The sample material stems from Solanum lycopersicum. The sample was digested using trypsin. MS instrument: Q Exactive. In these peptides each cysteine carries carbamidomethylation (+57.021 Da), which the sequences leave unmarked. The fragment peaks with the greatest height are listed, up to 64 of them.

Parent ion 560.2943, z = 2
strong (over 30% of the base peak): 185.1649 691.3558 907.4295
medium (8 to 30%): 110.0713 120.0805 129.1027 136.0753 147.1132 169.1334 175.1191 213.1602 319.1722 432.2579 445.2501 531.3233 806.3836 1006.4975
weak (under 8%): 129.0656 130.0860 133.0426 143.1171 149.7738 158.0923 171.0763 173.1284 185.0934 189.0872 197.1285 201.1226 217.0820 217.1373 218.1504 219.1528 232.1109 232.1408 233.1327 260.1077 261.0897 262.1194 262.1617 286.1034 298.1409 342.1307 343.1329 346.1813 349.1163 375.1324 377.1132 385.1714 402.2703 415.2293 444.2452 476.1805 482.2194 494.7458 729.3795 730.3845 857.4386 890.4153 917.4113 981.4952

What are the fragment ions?
907.4295 y8, 185.1649 a2, 691.3558 y6, 806.3836 y7, 213.1602 b2, 432.2579 y4, 531.3233 y5, 319.1722 y3, 175.1191 y1, 1006.4975 y9, 377.1132 internal TDC, 232.1408 y2, 133.0426 imm(C(cam)), 217.0820 internal TD, 201.1226 internal VT, 189.0872 internal TD-CO, 494.7458 y9-H2O^2, 346.1813 y6^2, 375.1324 internal DCV, 158.0923 y1-NH3, 232.1109 internal CV-CO, 260.1077 internal CV, 476.1805 internal VTDC, 173.1284 internal VT-CO, 415.2293 y4-NH3

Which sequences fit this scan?
LVTDCVLSGR (0.99)

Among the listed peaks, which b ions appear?
b2.